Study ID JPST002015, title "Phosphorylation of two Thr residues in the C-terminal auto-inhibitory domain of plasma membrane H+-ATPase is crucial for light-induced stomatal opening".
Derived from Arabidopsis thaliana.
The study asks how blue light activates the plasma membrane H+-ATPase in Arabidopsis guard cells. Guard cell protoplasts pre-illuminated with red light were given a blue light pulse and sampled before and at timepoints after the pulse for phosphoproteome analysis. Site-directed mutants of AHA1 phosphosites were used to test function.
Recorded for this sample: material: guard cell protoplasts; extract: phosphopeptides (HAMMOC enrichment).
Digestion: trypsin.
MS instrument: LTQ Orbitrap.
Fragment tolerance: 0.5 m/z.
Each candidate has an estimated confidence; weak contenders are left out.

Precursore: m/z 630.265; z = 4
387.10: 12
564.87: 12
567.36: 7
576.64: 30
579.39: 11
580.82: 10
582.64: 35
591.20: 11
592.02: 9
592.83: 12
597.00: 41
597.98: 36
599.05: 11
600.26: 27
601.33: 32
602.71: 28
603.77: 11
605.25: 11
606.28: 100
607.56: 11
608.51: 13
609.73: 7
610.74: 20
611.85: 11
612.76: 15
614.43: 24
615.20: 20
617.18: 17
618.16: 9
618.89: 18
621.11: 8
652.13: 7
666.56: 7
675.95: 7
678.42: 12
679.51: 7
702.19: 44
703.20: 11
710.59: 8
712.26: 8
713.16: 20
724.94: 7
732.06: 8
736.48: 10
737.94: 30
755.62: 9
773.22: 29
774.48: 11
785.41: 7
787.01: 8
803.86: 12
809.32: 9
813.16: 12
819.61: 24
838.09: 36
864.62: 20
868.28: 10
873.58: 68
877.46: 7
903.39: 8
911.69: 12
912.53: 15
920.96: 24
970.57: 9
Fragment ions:
b17^2: 873.58
y6: 702.19
b16^2: 838.09
b17^3: 582.64
y7: 773.22
y17^2: 920.96
b7: 678.42
y6+i: 703.20
y18^2: 970.57
b15^2: 809.32
b7+i: 679.51
Likeliest peptide: GHQNAAVSENQNHDDGAASS(ph)PGFK
Conf.: fairly high
PTMs: phosphorylation on S20; Calculated mass: 2517.0306 Da; Explained intensity: 25%; Bonds covered: 6 of 23; Measured neutral mass: 2517.031 Da; Residues the ladder does not order: G1-A6, S8-D15, S19-K24